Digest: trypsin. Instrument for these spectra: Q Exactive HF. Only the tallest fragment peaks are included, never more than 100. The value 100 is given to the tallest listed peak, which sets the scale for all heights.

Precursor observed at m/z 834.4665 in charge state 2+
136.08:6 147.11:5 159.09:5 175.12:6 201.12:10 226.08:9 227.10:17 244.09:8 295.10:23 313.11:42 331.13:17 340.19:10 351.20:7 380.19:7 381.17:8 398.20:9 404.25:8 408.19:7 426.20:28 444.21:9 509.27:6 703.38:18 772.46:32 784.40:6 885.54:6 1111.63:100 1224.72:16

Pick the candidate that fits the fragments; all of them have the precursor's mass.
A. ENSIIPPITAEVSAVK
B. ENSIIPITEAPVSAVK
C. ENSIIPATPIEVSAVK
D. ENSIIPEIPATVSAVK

Option D.

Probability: 99%
Peak annotations: 147.11 [y1], 404.25 [y4], 772.46 [y8], 885.54 [y9], 1111.63 [y11], 1224.72 [y12], 244.09 [b2], 331.13 [b3], 444.21 [b4], 226.08 [b2-18], 313.11 [b3-18], 426.20 [b4-18], 201.12 [internal SI], 227.10 [internal PE], 340.19 [internal IPE]